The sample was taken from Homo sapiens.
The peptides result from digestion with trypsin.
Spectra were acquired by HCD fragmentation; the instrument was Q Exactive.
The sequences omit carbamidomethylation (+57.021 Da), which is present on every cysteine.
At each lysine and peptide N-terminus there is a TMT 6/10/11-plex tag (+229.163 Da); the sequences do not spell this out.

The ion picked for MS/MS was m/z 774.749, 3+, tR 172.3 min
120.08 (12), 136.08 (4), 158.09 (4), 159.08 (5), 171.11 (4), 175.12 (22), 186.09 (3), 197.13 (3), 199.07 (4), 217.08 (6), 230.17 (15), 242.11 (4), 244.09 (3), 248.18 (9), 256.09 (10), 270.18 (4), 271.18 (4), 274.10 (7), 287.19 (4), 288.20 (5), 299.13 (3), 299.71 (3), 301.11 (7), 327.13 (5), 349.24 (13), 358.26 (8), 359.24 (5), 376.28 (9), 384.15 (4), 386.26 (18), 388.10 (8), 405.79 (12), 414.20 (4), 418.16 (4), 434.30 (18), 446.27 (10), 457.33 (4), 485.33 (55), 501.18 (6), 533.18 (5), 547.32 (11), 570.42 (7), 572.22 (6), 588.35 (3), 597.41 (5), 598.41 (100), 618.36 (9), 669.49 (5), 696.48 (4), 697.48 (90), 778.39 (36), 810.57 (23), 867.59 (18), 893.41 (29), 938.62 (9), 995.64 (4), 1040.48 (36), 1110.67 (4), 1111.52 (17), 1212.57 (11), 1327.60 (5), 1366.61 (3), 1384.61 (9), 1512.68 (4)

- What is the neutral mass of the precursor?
  Mass (neutral) 2321.225 Da, computed as (m/z − 1.00728) × 3.

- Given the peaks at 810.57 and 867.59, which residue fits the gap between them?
  The distance between the peaks is 57.02, which fits the residue mass of glycine (G), 57.02.

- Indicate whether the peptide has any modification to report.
  None to report.

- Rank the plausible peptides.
  GVVIVLGAGDTAFDCATSALR (0.99)

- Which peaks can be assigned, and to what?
  175.12  y1+
288.20  y2+
359.24  y3+
446.27  y4+
547.32  y5+
618.36  y6+
778.39  y7+
893.41  y8+
1040.48  y9+
1111.52  y10+
1212.57  y11+
1327.60  y12+
1384.61  y13+
1512.68  y15+
287.19  b1+
386.26  b2+
485.33  b3+
598.41  b4+
697.48  b5+
810.57  b6+
867.59  b7+
938.62  b8+
995.64  b9+
1110.67  b10+
158.09  y1-NH3+
271.18  y2-NH3+
1366.61  y13-H2O+
358.26  a2+
457.33  a3+
570.42  a4+
669.49  a5+
159.08  int SA
171.11  int LG
186.09  int GAG
199.07  int DT-H2O
217.08  int DT
244.09  int AGD
256.09  int GDT-H2O
270.18  int VLG
274.10  int GDT
301.11  int GAGD
120.08  immonium F
230.17  tag ion

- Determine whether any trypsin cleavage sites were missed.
  There are none.

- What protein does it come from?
  Dihydropyrimidine dehydrogenase [NADP(+)] (DPYD, Q12882), residues 333 to 353.